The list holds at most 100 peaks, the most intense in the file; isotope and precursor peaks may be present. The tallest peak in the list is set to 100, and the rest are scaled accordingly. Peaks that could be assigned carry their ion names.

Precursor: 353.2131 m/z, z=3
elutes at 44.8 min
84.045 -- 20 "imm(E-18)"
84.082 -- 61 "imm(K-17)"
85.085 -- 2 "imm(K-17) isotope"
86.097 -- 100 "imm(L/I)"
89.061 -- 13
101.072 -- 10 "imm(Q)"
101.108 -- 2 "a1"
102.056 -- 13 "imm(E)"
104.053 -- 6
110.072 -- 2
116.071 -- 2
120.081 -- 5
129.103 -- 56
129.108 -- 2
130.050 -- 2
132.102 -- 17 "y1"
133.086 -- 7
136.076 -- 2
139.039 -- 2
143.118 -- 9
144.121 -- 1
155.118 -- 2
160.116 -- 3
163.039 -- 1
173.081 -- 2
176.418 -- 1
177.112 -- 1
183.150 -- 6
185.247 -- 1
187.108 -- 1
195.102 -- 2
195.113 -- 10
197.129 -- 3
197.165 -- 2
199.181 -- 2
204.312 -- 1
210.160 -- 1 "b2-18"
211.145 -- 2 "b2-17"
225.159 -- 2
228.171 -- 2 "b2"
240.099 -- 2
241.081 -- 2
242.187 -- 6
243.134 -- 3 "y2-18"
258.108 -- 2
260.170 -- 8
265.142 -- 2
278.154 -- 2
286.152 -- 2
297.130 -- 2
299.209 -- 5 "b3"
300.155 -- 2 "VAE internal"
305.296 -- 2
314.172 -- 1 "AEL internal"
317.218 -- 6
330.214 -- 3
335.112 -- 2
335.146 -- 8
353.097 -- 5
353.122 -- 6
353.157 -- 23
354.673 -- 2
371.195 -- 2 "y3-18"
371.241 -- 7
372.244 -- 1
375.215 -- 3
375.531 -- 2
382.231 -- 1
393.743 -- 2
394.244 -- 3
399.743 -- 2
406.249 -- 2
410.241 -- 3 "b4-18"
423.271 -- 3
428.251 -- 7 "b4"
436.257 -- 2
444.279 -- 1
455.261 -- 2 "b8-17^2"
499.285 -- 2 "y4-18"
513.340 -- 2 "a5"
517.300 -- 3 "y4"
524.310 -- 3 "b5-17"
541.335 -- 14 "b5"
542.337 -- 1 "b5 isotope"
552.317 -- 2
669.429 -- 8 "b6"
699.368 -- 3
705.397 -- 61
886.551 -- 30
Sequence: KVAELKQEL (near certain, 99%)
Modified residues: none
Theoretical neutral mass: 1056.6179 Da
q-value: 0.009
Taxon: Homo sapiens
Neutral mass: 1056.617 Da
Order taken from the database: K1-V2, Q7-E8

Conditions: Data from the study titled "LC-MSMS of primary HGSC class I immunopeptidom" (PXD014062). The sample derives from Homo sapiens. Sample details: material: ovarian tumor tissue; clinical group: high-grade serous ovarian carcinoma; extract: MHC class I immunoprecipitated peptides (W6/32). The peptides were not produced by a protease digestion step. Source instrument: Q Exactive HF.